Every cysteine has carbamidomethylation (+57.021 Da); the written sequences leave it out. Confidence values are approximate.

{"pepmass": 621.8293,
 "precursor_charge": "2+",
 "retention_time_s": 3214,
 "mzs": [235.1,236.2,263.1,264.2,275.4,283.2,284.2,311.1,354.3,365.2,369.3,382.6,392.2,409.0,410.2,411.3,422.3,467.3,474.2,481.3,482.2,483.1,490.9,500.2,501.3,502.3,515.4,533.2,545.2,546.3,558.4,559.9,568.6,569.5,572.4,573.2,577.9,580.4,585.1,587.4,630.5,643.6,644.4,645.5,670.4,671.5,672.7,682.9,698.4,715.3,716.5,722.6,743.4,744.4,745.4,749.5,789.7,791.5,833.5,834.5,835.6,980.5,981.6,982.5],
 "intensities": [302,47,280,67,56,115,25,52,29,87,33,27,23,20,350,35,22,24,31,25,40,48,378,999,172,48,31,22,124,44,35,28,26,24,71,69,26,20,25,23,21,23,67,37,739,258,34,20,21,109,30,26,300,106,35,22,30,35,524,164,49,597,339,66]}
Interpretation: VYFYGIPQGAK
Match confidence: 99%
Modifications: none; Calculated mass: 1241.6445 Da; Precursor mass error: -0.3 ppm; Share of listed intensity explained: 77%; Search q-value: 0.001
Peaks accounted for:
m/z 235.1: a2
m/z 263.1: b2
m/z 392.2: b3-H2O
m/z 410.2: b3
m/z 411.3: b3 iso1
m/z 490.9: y9++
m/z 500.2: y5
m/z 501.3: y5 iso1
m/z 545.2: a4
m/z 670.4: y7
m/z 671.5: y7 iso1
m/z 715.3: a6
m/z 743.4: b6
m/z 744.4: b6 iso1
m/z 833.5: y8
m/z 834.5: y8 iso1
m/z 980.5: y9
m/z 981.6: y9 iso1

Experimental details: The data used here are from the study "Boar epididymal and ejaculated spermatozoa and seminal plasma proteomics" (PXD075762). Derived from Sus scrofa domesticus. Sample details: strain: Pietrain; material: ejaculated spermatozoa; health: mature fertile; fraction: gel band 17; extract: SDS extraction, SDS-PAGE in-gel tryptic digest. The digest was prepared with trypsin. MS2 spectra: CID, acquired on LTQ Orbitrap Velos. MS2 resolution: low (0.5 m/z tolerance).